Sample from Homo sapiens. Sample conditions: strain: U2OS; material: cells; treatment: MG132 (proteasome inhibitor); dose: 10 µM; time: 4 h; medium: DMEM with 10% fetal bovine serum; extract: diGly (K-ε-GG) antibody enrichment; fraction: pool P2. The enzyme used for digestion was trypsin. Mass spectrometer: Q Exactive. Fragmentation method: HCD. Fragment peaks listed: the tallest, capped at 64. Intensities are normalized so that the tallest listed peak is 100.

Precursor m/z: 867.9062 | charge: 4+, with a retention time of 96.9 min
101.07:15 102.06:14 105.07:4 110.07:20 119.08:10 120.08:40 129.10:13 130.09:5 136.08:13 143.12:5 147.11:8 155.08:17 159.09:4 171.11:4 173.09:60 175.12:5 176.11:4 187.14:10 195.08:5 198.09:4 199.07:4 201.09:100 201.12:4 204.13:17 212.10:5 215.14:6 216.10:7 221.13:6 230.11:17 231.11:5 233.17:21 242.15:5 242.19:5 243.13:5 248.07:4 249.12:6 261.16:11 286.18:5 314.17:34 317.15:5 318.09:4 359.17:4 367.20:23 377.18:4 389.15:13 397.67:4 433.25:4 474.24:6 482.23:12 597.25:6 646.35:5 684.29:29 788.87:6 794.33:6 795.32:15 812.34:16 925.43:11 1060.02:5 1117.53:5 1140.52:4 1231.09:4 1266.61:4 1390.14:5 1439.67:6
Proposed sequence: AELFTQSC[+57.0215]ADLDK[+114.0429]WLHGLESQIQSDDYGK, 99%
PTMs: carbamidomethylation on C8 and a diglycine remnant of ubiquitin on K13 | Precursor mass error: +0.5 ppm | Explained intensity: 86% | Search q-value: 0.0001 | Source protein: Spectrin beta chain, non-erythrocytic 1 (SPTBN1, Q01082) | Measured neutral mass: 3467.596 Da | Residues whose order the peaks leave open: A1-E2, F4-Q6, S7-C8, D10-L15, G17-E19, S20-Q21
Explained peaks: 147.11 = y1; 204.13 = y2; 367.20 = y3; 482.23 = y4; 597.25 = y5; 684.29 = y6; 812.34 = y7; 925.43 = y8; 1140.52 = y10; 1439.67 = y13; 788.87 = y14++; 1231.09 = y20++; 1266.61 = y21++; 1390.14 = y23++; 201.09 = b2; 314.17 = b3; 129.10 = y1-H2O; 130.09 = y1-NH3; 794.33 = y7-H2O; 795.32 = y7-NH3; 397.67 = y7-H2O++; 173.09 = a2; 286.18 = a3; 143.12 = int(GL-CO); 171.11 = int(GL); 198.09 = int(QS-H2O); 212.10 = int(TQ-H2O); 215.14 = int(EL-CO); 216.10 = int(QS); 221.13 = int(FT-CO); 230.11 = int(TQ); 231.11 = int(FT-H2O); 233.17 = int(LF-CO); 242.15 = int(QI); 243.13 = int(EL); 248.07 = int(SC[+57.0215]); 249.12 = int(FT); 261.16 = int(LF); 317.15 = int(TQS); 318.09 = int(SDD); 359.17 = int(FTQ-H2O); 377.18 = int(FTQ); 101.07 = imm(Q); 102.06 = imm(E); 110.07 = imm(H); 120.08 = imm(F); 136.08 = imm(Y); 159.09 = imm(W)